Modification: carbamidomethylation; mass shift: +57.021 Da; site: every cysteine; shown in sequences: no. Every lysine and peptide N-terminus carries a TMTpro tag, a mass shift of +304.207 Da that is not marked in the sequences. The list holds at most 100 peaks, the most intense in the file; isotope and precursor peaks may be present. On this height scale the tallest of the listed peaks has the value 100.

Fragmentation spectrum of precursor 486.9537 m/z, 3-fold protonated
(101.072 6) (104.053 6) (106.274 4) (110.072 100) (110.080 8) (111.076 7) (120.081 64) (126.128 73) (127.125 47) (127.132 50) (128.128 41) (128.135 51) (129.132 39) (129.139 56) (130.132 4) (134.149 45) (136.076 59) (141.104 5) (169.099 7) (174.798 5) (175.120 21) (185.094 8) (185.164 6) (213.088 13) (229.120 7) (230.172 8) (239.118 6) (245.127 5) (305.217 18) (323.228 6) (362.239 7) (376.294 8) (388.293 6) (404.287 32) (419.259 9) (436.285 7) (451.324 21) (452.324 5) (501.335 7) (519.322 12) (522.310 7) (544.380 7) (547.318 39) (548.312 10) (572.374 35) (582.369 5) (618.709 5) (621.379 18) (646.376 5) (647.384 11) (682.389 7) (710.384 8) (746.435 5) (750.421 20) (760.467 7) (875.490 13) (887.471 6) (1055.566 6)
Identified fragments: y1 (175.120) | y4 (522.310) | y5 (621.379) | y6 (750.421) | y7 (887.471) | y9 (1055.566) | b1 (404.287) | b2 (501.335) | b3 (572.374) | y2-17 (245.127) | a1 (376.294) | a3 (544.380) | int(PA-28) (141.104) | int(PA) (169.099) | int(EV) (229.120) | imm(H) (110.072) | imm(F) (120.081) | intact tag (305.217) | reporter (126.128) | reporter (127.125) | reporter (127.132) | reporter (128.128) | reporter (128.135) | reporter (129.132) | reporter (129.139) | reporter (130.132) | reporter (134.149) | imm(H) 13C (111.076)
Matches:
1. VPAHEVLFSR (99%)
Formula: C61[13C]7H108N16[15N]2O17
Precursor mass error: +5.3 ppm
Protein match: Dysferlin (Dysf, Q9ESD7)
Position in protein: 819-828
Species: Mus musculus

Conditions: Organism(s): Mus musculus. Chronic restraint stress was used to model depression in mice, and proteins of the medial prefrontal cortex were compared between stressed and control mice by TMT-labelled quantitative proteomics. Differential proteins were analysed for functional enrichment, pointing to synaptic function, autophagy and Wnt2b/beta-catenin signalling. Experimental condition: material: medial prefrontal cortex. Enzyme used for proteolysis: trypsin. Recorded on Orbitrap Fusion Lumos.